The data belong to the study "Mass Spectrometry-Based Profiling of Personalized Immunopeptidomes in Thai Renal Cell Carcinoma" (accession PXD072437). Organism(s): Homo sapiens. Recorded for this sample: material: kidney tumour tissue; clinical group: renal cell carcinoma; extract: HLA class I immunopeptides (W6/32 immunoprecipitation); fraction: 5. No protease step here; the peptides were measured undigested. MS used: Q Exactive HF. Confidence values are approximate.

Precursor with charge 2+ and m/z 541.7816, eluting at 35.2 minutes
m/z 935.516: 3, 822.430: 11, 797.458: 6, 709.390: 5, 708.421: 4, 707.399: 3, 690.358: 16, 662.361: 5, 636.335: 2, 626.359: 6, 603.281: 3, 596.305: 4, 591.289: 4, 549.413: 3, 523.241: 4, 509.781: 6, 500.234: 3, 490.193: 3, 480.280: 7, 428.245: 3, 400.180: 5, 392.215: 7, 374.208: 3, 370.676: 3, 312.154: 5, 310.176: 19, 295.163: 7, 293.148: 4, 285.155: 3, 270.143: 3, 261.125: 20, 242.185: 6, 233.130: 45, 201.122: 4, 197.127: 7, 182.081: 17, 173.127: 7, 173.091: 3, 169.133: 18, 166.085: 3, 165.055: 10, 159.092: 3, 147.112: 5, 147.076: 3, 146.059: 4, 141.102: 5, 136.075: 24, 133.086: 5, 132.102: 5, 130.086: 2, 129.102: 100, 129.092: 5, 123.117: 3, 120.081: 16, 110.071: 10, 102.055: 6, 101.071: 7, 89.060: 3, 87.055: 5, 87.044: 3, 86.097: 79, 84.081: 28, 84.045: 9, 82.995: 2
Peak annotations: immonium K-NH3 = 84.081 | immonium L/I = 86.097 | immonium N = 87.055 | immonium Y = 136.075 | y1 = 182.081 | b2-CH4SO = 197.127 | a2 = 233.130 | internal LK = 242.185 | b2 = 261.125 | internal NLG = 285.155 | y2-NH3 = 293.148 | y2 = 310.176 | b3-CH4SO = 312.154 | internal DNLG = 400.180 | y4 = 480.280 | b4 = 490.193 | precursor-CH4SO(2+) = 509.781 | b6-CH4SO = 596.305 | b5 = 603.281 | y6 = 707.399 | b7-CH4SO = 709.390 | y7 = 822.430 | y8 = 935.516
Peptide call: M[Oxidation]LDNLGLKY
ID confidence: near certain
Modifications: oxidation on M1
Chemical formula: C48H79N11O15S
Precursor mass error: +0.8 ppm
Neutral mass: 1081.549 Da